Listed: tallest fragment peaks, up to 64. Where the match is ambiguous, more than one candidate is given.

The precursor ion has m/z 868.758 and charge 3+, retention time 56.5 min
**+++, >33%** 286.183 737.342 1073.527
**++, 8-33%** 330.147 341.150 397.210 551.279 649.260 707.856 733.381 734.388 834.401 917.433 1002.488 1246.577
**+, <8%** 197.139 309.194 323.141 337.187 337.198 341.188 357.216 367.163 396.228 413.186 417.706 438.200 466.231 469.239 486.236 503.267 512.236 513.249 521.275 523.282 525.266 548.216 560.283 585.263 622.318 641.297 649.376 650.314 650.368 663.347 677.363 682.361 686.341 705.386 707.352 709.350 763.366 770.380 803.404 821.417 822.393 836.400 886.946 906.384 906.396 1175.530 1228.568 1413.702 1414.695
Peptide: DPQPIGEPPAAPSGVGSLTM[+15.9949]ASGGGAPVA (confidence 90%)
Molecular formula: C111H178N30O40S
Cleavages seen: 10 of 28
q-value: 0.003
Order not shown by the fragments: D1-Q3, G6-E7, P9-A10, P12-V15, G16-M20, A21-G25, A26-A29
Peak labels:
y4	357.216
y9	686.341
b3	341.150
b4	438.200
b5	551.279
b7	737.342
b8	834.401
b10	1002.488
b11	1073.527
b15	1413.702
b3-H2O	323.141
a7	709.350
int. PPAA	337.187
int. PIGE	397.210
int. PPAAPS	521.275
int. PQPIGE	622.318

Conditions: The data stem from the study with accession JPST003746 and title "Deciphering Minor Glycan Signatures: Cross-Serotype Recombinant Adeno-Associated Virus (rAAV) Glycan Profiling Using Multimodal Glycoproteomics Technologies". Conditions of this sample: organism: adeno-associated virus (recombinant vector); strain: AAV serotype 9; material: purified recombinant AAV vector preparation. Enzyme: Asp-N. The instrument used was timsTOF fleX MALDI-2.